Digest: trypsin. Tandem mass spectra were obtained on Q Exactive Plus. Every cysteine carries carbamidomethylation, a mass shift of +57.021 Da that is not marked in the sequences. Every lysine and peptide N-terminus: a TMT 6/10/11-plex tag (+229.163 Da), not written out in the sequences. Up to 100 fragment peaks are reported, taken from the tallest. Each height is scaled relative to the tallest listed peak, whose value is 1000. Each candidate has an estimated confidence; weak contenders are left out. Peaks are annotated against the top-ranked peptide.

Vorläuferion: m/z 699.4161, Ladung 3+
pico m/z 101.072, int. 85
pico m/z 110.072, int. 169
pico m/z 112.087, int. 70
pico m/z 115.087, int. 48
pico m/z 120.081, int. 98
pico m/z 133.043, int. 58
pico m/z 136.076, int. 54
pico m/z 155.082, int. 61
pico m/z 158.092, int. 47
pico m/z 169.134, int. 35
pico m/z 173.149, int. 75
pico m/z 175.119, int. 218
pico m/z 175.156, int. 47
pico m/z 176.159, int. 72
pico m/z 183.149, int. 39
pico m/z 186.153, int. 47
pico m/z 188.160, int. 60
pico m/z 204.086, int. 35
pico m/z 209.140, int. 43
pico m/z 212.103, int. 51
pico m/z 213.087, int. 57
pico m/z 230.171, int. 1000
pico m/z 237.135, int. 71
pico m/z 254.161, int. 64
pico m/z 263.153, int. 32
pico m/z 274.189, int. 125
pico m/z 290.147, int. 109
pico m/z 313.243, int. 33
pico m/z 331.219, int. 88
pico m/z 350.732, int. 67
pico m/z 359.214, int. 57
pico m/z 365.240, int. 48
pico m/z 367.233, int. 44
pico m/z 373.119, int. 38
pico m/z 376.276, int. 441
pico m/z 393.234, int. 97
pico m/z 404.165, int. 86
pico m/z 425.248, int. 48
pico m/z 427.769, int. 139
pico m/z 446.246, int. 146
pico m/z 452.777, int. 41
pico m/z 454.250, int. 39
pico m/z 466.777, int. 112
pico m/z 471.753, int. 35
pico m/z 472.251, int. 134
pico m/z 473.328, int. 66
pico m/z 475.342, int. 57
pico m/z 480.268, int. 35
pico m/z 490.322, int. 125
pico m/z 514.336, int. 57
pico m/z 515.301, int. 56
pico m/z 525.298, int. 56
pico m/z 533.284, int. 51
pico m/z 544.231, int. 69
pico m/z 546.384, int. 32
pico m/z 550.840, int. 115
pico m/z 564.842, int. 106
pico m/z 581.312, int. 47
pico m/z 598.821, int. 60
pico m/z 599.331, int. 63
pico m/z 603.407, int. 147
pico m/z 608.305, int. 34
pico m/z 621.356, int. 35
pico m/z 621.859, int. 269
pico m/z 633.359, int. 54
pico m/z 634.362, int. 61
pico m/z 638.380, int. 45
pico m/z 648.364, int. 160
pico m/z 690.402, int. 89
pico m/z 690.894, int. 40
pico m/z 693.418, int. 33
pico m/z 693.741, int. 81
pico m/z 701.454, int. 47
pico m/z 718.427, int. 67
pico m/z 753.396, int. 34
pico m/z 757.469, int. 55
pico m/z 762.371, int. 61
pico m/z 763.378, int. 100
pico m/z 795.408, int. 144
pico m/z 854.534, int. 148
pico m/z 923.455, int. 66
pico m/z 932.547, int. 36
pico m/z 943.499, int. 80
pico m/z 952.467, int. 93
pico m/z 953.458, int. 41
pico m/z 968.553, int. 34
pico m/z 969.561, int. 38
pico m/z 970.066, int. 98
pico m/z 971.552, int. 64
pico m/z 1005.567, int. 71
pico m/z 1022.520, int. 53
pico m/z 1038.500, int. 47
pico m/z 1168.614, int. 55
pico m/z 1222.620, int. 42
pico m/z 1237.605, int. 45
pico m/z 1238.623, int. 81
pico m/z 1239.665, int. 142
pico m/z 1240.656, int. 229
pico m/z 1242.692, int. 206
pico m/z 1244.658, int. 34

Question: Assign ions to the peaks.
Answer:
ion	m/z
y1	376.276
y2	490.322
y3	603.407
y4^2	350.732
y6	854.534
y6^2	427.769
b1	359.214
b2	446.246
b4	932.547
b4^2	466.777
b5^2	515.301
b6^2	564.842
b7^2	621.859
a1	331.219
precursor-H2O^3	693.418
precursor-NH3^3	693.741
whole tag	230.171

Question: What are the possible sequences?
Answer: ESKEPVNPGPLNK, high, 99%

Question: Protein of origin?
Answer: Ig-like domain-containing protein (A0A8C0M3T0), residues 219 to 231; number of other genes with the same peptide: 3.

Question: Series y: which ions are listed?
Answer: y1, y2, y3, y4 and y6.

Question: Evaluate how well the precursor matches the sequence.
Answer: The computed m/z is 699.4155; the error is therefore +0.9 ppm.

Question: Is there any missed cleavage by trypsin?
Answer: The missed-cleavage count is 1, with no cut after K3.